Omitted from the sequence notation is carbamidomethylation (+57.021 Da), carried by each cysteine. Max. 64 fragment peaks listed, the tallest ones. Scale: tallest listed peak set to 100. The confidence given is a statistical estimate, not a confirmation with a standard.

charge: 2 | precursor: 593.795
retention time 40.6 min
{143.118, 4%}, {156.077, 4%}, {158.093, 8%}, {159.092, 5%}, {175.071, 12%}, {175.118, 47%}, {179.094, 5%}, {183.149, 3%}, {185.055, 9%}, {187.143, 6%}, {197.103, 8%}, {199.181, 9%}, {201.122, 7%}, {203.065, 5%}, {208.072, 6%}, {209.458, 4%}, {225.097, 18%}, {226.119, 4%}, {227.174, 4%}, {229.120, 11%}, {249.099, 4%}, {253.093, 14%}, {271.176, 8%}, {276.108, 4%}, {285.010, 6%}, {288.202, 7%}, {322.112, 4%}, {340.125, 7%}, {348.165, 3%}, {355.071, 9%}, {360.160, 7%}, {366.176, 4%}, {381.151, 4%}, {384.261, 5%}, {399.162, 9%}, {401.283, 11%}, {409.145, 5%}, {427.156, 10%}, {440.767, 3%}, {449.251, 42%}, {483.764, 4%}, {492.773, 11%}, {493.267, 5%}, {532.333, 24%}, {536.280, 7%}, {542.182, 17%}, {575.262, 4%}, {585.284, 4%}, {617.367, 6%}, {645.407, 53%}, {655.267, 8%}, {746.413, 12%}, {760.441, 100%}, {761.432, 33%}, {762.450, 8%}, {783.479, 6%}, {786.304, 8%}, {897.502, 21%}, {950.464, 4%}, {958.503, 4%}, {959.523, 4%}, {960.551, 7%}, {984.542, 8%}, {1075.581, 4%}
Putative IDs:
1. DSSHDLMLLR 99%
Theoretical neutral mass: 1185.5812 Da
Cleavages seen: 9 of 9
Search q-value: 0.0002
Precursor neutral mass: 1185.575 Da
Cleavage: one end was not made by the enzyme
Order not shown by the fragments: none
Peak identities: 158.09 = y1-NH3; 175.07 = a2; 175.12 = y1; 185.06 = b2-H2O; 197.10 = int SH-CO; 199.18 = int LL-CO; 201.12 = int DL-CO; 203.07 = b2; 225.10 = int SH; 227.17 = int LL; 229.12 = int DL; 253.09 = int HD; 271.18 = y2-NH3; 288.20 = y2; 322.11 = int SHD-H2O; 340.13 = int SHD; 360.16 = int DLM; 366.18 = int HDL; 384.26 = y3-NH3; 399.16 = a4; 401.28 = y3; 409.15 = b4-H2O; 427.16 = b4; 449.25 = y7++; 483.76 = y8-H2O++; 492.77 = y8++; 532.33 = y4; 536.28 = y9++; 542.18 = b5; 585.28 = precursor-NH3++; 645.41 = y5; 655.27 = b6; 760.44 = y6; 786.30 = b7; 897.50 = y7; 984.54 = y8

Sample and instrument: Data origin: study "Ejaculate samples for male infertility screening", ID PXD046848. Species of origin: Homo sapiens. Sample details: material: seminal plasma; clinical group: healthy normozoospermic fertile. Digestion was done with trypsin. Recorded on Q Exactive HF.